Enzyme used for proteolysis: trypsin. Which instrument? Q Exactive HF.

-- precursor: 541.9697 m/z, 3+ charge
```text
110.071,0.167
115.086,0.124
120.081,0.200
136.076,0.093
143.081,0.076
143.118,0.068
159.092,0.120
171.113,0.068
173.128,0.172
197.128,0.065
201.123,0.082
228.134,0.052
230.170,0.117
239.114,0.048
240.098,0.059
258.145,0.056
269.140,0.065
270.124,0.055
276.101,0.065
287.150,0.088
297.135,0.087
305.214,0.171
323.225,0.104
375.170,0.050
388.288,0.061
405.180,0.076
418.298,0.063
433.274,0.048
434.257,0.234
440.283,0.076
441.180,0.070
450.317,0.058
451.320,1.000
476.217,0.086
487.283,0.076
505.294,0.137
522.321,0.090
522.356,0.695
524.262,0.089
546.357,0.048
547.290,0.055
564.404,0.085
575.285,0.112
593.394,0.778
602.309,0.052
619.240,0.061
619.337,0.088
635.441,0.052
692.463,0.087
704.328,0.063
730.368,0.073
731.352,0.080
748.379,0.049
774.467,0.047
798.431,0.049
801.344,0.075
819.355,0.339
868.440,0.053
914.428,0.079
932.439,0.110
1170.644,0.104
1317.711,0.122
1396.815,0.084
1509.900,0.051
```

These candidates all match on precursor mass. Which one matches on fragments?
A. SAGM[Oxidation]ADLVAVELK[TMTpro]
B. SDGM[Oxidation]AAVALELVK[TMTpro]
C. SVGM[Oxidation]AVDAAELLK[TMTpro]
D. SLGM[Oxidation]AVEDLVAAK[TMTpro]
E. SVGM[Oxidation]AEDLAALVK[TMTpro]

Option D: SLGM[Oxidation]AVEDLVAAK[TMTpro].

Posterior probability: 0.99
Assignments: [(115.09, "internal AA-CO"), (143.08, "internal AA"), (143.12, "internal LG-CO"), (171.11, "internal LG"), (173.13, "a2"), (201.12, "b2"), (258.15, "b3"), (276.10, "internal GM[Oxidation]A"), (305.21, "whole tag"), (375.17, "internal GM[Oxidation]AV"), (405.18, "b4"), (451.32, "y1"), (476.22, "b5"), (522.36, "y2"), (547.29, "a6"), (575.29, "b6"), (593.39, "y3"), (692.46, "y4"), (704.33, "b7"), (801.34, "b8-H2O"), (819.36, "b8"), (868.44, "b9-CH4SO"), (914.43, "b9-H2O"), (932.44, "b9")]